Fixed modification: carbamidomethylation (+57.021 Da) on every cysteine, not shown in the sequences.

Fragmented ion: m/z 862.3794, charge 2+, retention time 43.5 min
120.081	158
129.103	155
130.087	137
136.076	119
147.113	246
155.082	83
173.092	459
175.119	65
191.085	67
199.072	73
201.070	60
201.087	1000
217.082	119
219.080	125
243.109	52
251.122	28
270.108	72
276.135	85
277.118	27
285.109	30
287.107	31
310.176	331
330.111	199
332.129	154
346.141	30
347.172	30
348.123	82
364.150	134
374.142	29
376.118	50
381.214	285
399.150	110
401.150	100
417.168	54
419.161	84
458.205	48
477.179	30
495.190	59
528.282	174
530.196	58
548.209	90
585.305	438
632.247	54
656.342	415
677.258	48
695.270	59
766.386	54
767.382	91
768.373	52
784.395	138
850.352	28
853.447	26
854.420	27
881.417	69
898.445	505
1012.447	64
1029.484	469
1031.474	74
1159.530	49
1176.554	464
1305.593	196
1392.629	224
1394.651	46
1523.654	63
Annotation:
| m/z | ion |
|---|---|
| 120.081 | imm. F |
| 129.103 | y1-H2O |
| 130.087 | y1-NH3 |
| 136.076 | imm. Y |
| 147.113 | y1 |
| 173.092 | a2 |
| 191.085 | MS-CO internal |
| 199.072 | SE-H2O internal |
| 201.070 | MS-H2O internal |
| 201.087 | b2 |
| 217.082 | SE internal |
| 219.080 | MS internal |
| 243.109 | NQ internal |
| 276.135 | AGF internal |
| 277.118 | EF internal |
| 310.176 | y2 |
| 330.111 | EMS-H2O internal |
| 332.129 | b3 |
| 346.141 | SEF-H2O internal |
| 347.172 | AGFA internal |
| 348.123 | EMS internal |
| 364.150 | SEF internal |
| 381.214 | y3 |
| 401.150 | b4-H2O |
| 419.161 | b4 |
| 495.190 | MSEF internal |
| 528.282 | y4 |
| 530.196 | b5-H2O |
| 548.209 | b5 |
| 585.305 | y5 |
| 656.342 | y6 |
| 677.258 | b6-H2O |
| 695.270 | b6 |
| 784.395 | y7 |
| 881.417 | y8-NH3 |
| 898.445 | y8 |
| 1029.484 | y9 |
| 1159.530 | y10-NH3 |
| 1176.554 | y10 |
| 1305.593 | y11 |
| 1392.629 | y12 |
Leading candidate: AEMSEFMNQAGFAYK
Match confidence: near certain
Competing matches: none
Mods: none | Error: +3.5 ppm | Explained intensity: 87% | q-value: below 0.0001 | Observed mass: 1722.744 Da | Order not fixed by the main ion series: A1-E2

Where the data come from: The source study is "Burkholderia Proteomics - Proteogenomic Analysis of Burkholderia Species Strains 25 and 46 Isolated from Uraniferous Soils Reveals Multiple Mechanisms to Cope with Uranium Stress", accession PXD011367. The origin of the sample is Burkholderia sp. H5.7(2011). The sample: strain: SRS-46; genome: SAMN08567954; material: cells; treatment: untreated (no uranium); dose: 0 µM uranium; time: 1 day; medium: 4 M medium with 0.04% yeast extract. Cleaved with trypsin. What were the spectra measured on? Q Exactive.